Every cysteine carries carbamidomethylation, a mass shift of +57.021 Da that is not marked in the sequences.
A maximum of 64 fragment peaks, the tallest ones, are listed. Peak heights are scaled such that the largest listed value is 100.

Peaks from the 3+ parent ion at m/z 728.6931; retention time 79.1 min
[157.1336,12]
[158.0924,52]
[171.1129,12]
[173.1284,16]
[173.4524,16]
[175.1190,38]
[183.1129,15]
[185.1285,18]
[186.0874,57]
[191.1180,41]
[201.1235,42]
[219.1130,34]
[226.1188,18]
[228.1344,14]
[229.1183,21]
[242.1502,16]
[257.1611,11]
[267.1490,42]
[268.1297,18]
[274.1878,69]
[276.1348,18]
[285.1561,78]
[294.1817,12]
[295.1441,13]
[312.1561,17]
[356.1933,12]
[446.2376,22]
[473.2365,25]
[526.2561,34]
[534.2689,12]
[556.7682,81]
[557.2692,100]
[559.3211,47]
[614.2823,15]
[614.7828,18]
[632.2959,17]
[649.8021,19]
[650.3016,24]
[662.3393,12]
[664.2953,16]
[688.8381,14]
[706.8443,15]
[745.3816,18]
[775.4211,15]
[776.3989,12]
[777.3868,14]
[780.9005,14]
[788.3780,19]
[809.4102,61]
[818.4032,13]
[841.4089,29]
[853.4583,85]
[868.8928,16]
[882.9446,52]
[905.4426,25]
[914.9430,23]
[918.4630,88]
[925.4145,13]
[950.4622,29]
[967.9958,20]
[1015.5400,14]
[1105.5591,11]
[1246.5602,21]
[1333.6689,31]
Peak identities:
  918.4630 y16-CH4SO++
  285.1561 b3+
  809.4102 y14-CH4SO++
  186.0874 b2+
  882.9446 y15-CH4SO++
  158.0924 a2+
  267.1490 b3-H2O+
  175.1190 y1+
  841.4089 y14++
  950.4622 y16++
  914.9430 y15++
  745.3816 y12-CH4SO++
  276.1348 int AFG
  268.1297 b3-NH3+
  632.2959 y10-CH4SO++
  664.2953 y10++
  242.1502 int AVA
  777.3868 y12++
  356.1933 b4+
  257.1611 a3+
Possible sequences: {"NAVAFGALLPDQEDRM(+15.99)HQR": 0.90}
Mods: oxidation on M16
Theoretical neutral mass: 2183.0542 Da
Bonds covered: 7 of 18
Taxon: Fusobacterium nucleatum
Order taken from the database: N1-A2, G6-A7, P10-Q18

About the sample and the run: Sample from Fusobacterium nucleatum subsp. nucleatum ATCC 23726. Recorded for this sample: strain: ATCC 23726; material: cells; genome: NZ_CP028109.1. Proteins were proteolysed with trypsin. Which instrument and fragmentation? Orbitrap Fusion and HCD.